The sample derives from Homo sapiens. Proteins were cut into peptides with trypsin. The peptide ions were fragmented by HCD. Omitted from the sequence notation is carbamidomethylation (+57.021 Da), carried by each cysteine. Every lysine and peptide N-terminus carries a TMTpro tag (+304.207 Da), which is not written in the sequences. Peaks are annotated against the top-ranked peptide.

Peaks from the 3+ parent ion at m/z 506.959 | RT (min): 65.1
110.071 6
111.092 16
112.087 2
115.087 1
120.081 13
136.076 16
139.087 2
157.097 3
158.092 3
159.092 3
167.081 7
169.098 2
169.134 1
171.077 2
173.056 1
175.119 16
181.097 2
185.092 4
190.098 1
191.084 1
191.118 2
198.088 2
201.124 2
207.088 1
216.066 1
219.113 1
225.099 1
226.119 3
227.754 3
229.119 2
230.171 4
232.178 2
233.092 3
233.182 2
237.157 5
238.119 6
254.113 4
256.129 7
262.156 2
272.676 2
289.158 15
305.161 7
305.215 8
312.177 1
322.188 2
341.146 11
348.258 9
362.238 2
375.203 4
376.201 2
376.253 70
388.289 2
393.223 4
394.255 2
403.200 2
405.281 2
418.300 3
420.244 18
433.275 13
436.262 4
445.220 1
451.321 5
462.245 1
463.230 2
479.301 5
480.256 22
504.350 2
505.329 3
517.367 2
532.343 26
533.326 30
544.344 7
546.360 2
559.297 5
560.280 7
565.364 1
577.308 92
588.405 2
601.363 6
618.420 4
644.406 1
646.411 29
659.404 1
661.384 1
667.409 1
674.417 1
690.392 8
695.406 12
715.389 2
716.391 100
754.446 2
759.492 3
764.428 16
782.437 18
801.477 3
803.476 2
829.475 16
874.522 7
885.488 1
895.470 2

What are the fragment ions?
175.119 is y1 +R; 322.188 is y2 +F; 393.223 is y3 +A; 480.256 is y4 +S; 577.308 is y5 +P; 289.158 is y5++; 690.392 is y6 +L; 803.476 is y7 +L; 376.253 is b1 +A; 544.344 is b3 +PA; 601.363 is b4 +G; 716.391 is b5 +D; 829.475 is b6 +L; 158.092 is y1-NH3; 305.161 is y2-NH3; 376.201 is y3-NH3; 462.245 is y4-H2O; 463.230 is y4-NH3; 559.297 is y5-H2O; 560.280 is y5-NH3; 348.258 is a1; 801.477 is a6; 157.097 is int(PS-CO); 167.081 is int(PS-H2O); 169.098 is int(PA); 173.056 is int(GD); 185.092 is int(PS); 191.118 is int(AF-CO); 201.124 is int(DL-CO); 219.113 is int(AF); 226.119 is int(PAG); 229.119 is int(DL); 238.119 is int(PSA-H2O); 256.129 is int(PSA); 341.146 is int(PAGD); 403.200 is int(PSAF); 112.087 is Imm-R-NH3; 120.081 is Imm-F; 305.215 is whole tag

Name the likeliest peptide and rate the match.
#1 APAGDLLPSAFR - 0.99

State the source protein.
Protein FAM83H (FAM83H, Q6ZRV2), residues 620 to 631.

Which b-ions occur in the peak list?
b1, b3, b4, b5 and b6.

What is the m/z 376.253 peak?
m/z 376.253 is assigned as b1, that is, the first residue (A), charge 1+.